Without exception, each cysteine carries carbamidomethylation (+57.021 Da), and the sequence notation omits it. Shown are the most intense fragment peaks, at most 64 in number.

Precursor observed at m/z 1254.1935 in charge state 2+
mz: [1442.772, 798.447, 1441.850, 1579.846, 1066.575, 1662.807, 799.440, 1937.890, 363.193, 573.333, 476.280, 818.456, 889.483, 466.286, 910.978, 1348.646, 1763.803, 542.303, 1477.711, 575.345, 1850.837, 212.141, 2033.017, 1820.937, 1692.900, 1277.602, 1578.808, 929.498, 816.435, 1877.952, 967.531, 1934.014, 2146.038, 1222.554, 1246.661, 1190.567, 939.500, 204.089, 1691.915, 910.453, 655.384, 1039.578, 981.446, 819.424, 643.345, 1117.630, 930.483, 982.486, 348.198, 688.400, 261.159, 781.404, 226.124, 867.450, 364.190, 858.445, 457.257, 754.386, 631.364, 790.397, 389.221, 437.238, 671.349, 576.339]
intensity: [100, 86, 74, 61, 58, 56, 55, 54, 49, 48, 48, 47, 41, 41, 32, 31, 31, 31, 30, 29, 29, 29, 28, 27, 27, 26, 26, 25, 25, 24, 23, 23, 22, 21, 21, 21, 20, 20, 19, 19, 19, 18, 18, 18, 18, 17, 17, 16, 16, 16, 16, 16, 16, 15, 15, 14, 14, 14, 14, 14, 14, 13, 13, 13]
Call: AGLFLEGQIHPELEGVEIVISEK
ID confidence: 90%
PTMs: none; Calculated monoisotopic mass: 2506.3319 Da; Error: +16.2 ppm; Explained intensity: 19%; Backbone bonds with an ion: 8 of 22; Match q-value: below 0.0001; Measured neutral mass: 2506.372 Da; Order not fixed by the main ion series: A1-F4, L5-Q8, P11-E17, S21-K23
Interpreted peaks:
363.193 y3
389.221 b4
476.280 y4
575.345 y5
781.404 y14-NH3 2+
816.435 b8
910.453 b17 2+
929.498 b9
930.483 y17-NH3 2+
1066.575 b10
1578.808 y14
1691.915 y15

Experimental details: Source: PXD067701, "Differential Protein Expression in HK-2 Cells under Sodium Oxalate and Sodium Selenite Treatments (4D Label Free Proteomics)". Sample species: Homo sapiens. Sample details: strain: HK-2; material: cells; treatment: sodium oxalate. Proteolysis: trypsin. How were the spectra acquired? On Q Exactive, using HCD.